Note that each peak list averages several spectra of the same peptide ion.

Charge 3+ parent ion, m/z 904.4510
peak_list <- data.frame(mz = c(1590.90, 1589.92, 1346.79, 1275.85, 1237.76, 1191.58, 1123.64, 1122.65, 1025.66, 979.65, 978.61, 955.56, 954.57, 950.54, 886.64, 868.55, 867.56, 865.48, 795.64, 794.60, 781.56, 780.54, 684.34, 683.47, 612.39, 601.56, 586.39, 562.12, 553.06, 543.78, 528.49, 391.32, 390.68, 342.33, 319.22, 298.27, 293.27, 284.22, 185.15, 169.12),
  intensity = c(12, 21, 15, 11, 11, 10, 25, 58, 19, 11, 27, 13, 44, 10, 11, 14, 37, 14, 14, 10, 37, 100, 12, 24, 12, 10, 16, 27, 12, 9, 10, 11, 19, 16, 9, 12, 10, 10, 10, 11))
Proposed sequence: LANGDVTGHLPEAAQDPASSPPPAVGSR 99%
Modified residues: none; Formula: C115H183N35O41; Monoisotopic mass: 2710.3311 Da
Fragment matches: 185.15 [b2+] | 319.22 [y3+] | 342.33 [y7++] | 562.12 [y12++] | 586.39 [y6+] | 683.47 [y7+] | 684.34 [y7+ 13C] | 780.54 [y8+] | 781.56 [y8+ 13C] | 795.64 [b16++] | 865.48 [b9+] | 867.56 [y9+] | 868.55 [y9+ 13C] | 954.57 [y10+] | 955.56 [y10+ 13C] | 978.61 [b10+] | 979.65 [b10+ 13C] | 1025.66 [y11+] | 1122.65 [y12+] | 1123.64 [y12+ 13C] | 1237.76 [y13+] | 1275.85 [b13+] | 1346.79 [b14+] | 1589.92 [b16+] | 1590.90 [b16+ 13C]

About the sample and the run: The sample material stems from Zea mays. Tandem mass spectra were obtained by HCD. Fragment tolerance: 0.5 m/z.